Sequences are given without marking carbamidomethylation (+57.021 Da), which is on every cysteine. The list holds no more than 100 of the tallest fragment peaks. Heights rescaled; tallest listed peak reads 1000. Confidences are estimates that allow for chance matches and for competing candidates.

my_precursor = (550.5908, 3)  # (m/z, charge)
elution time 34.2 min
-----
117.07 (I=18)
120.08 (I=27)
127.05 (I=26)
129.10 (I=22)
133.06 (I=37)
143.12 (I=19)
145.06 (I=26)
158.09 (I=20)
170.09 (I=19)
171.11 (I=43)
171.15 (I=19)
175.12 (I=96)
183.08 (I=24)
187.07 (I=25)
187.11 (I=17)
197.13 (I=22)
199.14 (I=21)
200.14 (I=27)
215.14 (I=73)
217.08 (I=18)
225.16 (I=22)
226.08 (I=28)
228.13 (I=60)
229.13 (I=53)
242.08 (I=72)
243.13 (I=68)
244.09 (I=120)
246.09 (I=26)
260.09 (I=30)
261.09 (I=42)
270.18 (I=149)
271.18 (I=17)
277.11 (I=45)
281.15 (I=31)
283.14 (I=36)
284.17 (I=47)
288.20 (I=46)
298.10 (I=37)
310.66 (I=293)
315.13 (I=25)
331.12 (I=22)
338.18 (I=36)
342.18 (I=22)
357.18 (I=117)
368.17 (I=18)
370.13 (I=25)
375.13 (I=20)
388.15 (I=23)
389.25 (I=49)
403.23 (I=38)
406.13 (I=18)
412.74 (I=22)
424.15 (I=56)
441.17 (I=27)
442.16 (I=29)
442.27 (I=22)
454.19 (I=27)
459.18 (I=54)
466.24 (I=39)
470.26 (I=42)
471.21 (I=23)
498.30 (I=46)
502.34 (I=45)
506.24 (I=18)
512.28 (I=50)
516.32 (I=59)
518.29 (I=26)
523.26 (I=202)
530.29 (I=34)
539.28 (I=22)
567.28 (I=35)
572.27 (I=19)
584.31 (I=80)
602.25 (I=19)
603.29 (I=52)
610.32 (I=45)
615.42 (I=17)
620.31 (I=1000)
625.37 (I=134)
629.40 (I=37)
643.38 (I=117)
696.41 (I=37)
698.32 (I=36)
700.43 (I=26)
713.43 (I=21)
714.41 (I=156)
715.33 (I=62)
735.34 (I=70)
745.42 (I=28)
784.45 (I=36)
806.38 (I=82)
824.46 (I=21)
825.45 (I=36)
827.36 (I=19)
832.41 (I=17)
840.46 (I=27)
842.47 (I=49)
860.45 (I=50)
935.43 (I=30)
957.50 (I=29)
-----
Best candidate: IENLNMEADPGQYR (confident)
Modified residues: none
Mass error: -0.6 ppm
Cleavages seen: 12 of 13
From protein: Basigin (BSG, P35613)
Species: Homo sapiens
Fragment matches: y1-NH3 at 158.09, y1 at 175.12, internal AD at 187.07, internal NL-CO at 200.14, a2 at 215.14, internal EN-H2O at 226.08, internal NL at 228.13, b2 at 243.13, internal EN at 244.09, internal NM at 246.09, internal ME at 261.09, internal PGQ at 283.14, y5 2+ at 310.66, y2 at 338.18, internal NLN at 342.18, b3 at 357.18, y6 2+ at 368.17, internal NME at 375.13, a4 at 442.27, y3 at 466.24, b4 at 470.26, y4-NH3 at 506.24, y4 at 523.26, b5-NH3 at 567.28, b5 at 584.31, y5-NH3 at 603.29, y5 at 620.31, b6-NH3 at 698.32, y6 at 735.34, y7 at 806.38, b7-NH3 at 827.36, y8 at 935.43

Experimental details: The sample was taken from Homo sapiens. The method of fragmentation was HCD.